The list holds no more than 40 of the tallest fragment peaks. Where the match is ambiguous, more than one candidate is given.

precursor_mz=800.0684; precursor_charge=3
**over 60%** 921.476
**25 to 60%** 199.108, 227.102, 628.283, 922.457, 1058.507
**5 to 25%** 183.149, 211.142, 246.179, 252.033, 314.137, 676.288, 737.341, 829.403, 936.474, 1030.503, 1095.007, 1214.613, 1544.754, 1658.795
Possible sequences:
* IPESSNILDNTGVHPENYTAVK, 90%
Monoisotopic mass: 2397.1812 Da
Bond coverage: 8 of 21
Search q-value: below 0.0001
Species: Streptococcus pneumoniae
Measured neutral mass: 2397.183 Da
Interpreted peaks: 183.149: a2 | 199.108: int. PE-28 | 211.142: b2 | 227.102: int. PE | 246.179: y2 | 628.283: b6 | 676.288: int. PENYTA | 829.403: y15^2+ | 921.476: y8 | 1058.507: y9 | 1214.613: y11 | 1544.754: y14

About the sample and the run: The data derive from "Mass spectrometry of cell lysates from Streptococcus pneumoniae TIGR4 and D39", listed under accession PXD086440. Species in the dataset: Streptococcus pneumoniae TIGR4 and Streptococcus pneumoniae D39. Sample details: strain: D39; genotype: wild type; material: cell lysate; extract: size-exclusion fractions 4-5, >10 kDa, SDS-PAGE band. Peptides were generated by digestion with trypsin. Mass spectrometer: Q Exactive HF.